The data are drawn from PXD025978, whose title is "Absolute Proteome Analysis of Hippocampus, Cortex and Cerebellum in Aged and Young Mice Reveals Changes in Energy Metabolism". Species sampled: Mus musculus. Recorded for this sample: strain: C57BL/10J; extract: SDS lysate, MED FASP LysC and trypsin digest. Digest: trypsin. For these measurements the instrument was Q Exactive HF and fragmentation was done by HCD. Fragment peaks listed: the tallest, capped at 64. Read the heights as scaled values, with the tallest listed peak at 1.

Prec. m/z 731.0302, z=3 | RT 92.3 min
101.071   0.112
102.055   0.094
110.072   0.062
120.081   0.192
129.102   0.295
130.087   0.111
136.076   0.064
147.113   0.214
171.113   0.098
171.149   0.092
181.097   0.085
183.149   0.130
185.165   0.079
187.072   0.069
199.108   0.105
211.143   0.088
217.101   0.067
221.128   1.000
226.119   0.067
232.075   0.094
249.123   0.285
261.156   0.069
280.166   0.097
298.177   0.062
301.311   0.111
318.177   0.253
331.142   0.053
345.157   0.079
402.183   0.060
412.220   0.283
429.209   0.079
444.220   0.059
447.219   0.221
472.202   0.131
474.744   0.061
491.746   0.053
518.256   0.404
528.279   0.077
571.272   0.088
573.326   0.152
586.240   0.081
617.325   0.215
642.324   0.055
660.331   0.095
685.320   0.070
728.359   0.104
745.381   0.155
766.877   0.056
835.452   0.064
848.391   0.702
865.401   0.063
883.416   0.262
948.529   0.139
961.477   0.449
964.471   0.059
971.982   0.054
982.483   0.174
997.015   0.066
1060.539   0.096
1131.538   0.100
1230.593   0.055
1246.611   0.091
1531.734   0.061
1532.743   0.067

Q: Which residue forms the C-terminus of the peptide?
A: Lysine, symbol K.

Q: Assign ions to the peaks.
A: y1 +K (147.113), y2 +N (261.156), y3 +G (318.177), y5 +AE (518.256), y6 +V (617.325), y7 +Q (745.381), y8 +C (848.391), y9 +I (961.477), y10 +V (1060.539), y12 +GE (1246.611), y15 +PST (1531.734), y19^2+ (971.982), b2 +TF (249.123), b4 +PT (447.219), b6 +VN (660.331), b11 (1131.538), b12 +V (1230.593), y1-H2O (129.102), y1-NH3 (130.087), y7-NH3 (728.359), b4-H2O (429.209), b5-H2O (528.279), b6-H2O (642.324), a2 (221.128), internal-VA (171.113), internal-PT-H2O (181.097), internal-GE (187.072), internal-PT (199.108), internal-IC (217.101), internal-CQ (232.075), internal-PTV-H2O (280.166), internal-PTV (298.177), internal-CQV (331.142), internal-ICQ (345.157), internal-CQVA (402.183), internal-PTVN (412.220), internal-PSTGE (472.202), internal-PSTGEV (571.272), Imm-Q (101.071), Imm-E (102.055), Imm-F (120.081), y15 isotope (1532.743)

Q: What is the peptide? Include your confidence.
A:
  TFPTVNPSTGEVICQVAEGNK 99%